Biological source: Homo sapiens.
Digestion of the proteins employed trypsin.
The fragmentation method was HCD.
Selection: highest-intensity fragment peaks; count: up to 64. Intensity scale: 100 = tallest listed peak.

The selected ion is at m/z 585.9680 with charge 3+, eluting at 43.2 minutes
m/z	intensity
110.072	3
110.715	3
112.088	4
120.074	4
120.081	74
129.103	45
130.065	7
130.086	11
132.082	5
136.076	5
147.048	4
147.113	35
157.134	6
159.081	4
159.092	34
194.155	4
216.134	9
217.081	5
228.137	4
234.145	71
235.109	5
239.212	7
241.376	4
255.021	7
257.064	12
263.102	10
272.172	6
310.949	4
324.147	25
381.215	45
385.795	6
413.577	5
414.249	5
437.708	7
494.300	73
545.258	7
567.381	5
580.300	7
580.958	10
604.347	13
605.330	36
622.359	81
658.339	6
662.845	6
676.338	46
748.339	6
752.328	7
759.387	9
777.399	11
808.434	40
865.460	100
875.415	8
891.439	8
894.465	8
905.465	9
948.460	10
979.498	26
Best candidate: RKEFDTNGWQLFSK (0.99)
Modifications: none | Molecular formula: C80H118N22O23 | Theoretical neutral mass: 1754.8740 Da | Error: +4.6 ppm | Matched intensity: 80% | Cleavages seen: 10 of 13 | Taxon: Homo sapiens | Observed mass: 1754.882 Da
Explained peaks: 865.460: y7, 622.359: y5, 120.081: Imm-F, 494.300: y4, 234.145: y2, 676.338: b5, 129.103: y1-H2O, 381.215: y3, 808.434: y6, 605.330: y5-NH3, 147.113: y1, 159.092: Imm-W, 979.498: y8, 604.347: y5-H2O, 130.086: y1-NH3, 777.399: b6, 948.460: b8, 263.102: int. FD, 759.387: b6-H2O, 216.134: y2-H2O, 891.439: b7, 437.708: b7-NH3++, 580.300: prec-NH3+++, 658.339: b5-H2O, 235.109: int. FS, 414.249: b3, 112.088: Imm-R-NH3